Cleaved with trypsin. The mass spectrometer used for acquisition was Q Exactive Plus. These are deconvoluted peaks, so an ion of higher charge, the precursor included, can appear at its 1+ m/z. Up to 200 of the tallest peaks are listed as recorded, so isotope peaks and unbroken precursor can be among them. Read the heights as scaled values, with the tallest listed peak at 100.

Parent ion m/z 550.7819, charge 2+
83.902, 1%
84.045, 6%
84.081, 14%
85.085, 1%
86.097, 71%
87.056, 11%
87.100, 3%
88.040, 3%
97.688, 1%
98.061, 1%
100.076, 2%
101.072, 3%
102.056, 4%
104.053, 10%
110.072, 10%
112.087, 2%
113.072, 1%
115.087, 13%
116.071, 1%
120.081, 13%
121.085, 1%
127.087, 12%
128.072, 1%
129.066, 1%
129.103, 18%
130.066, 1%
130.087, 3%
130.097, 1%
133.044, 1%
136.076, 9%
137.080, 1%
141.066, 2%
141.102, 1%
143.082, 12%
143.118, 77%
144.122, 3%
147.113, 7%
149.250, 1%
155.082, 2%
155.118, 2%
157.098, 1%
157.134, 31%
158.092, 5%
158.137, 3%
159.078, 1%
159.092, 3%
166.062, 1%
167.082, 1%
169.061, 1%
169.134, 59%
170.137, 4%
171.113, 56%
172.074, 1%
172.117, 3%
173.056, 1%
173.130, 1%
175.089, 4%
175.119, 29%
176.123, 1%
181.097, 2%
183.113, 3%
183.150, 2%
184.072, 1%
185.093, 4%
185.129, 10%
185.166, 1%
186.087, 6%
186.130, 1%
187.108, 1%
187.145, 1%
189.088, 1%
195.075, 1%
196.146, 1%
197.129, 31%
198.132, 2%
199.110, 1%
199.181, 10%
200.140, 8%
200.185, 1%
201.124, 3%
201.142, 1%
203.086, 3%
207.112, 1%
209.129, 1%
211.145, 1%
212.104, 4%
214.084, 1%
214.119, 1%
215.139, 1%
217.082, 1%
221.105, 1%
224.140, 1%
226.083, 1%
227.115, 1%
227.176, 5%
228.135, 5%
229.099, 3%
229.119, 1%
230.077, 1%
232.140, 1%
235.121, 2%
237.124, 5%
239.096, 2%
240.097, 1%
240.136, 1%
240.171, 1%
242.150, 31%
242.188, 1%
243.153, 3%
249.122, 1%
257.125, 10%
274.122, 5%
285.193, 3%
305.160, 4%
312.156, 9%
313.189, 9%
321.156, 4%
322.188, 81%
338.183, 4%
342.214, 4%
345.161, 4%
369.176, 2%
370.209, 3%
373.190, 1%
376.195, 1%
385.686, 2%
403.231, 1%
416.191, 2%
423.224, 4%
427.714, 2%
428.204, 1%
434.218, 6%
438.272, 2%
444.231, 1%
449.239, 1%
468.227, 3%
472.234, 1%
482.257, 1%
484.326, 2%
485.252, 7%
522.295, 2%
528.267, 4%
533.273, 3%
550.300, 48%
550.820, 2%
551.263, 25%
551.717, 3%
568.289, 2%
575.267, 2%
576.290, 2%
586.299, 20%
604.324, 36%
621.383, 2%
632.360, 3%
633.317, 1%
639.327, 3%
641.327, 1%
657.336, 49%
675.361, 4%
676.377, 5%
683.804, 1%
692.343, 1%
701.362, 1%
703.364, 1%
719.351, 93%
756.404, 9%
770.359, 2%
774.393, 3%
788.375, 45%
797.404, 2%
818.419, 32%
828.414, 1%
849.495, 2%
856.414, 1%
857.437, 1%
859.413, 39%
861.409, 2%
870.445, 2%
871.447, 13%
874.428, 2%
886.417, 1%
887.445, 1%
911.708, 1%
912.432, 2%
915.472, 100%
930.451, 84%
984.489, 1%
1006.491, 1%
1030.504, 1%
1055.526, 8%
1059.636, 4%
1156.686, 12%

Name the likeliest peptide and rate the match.
AVAAMATFYR
Assignment confidence: near certain, 99%
Alternatives: none in contention

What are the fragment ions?
  104.05 immonium M
  112.09 immonium R-NH3
  120.08 immonium F
  121.09 immonium F M+1
  136.08 immonium Y
  137.08 immonium Y M+1
  143.12 a2
  144.12 a2 M+1
  158.09 y1-NH3
  171.11 b2
  172.12 b2 M+1
  175.12 y1
  176.12 y1 M+1
  224.14 b3-H2O
  242.15 b3
  243.15 b3 M+1
  274.12 AAM internal
  285.19 a4
  313.19 b4
  321.16 y2-NH3
  338.18 y2
  345.16 AAMA internal
  373.19 VAAM internal
  385.69 y6-H2O^2
  444.23 b5
  468.23 y3-NH3
  485.25 y3
  568.29 y4-H2O
  586.30 y4
  639.33 y5-H2O
  657.34 y5
  770.36 y6-H2O
  788.38 y6
  859.41 y7
  912.43 y8-H2O
  930.45 y8

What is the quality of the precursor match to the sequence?
Theoretical m/z = 550.7815, thus error = +0.7 ppm.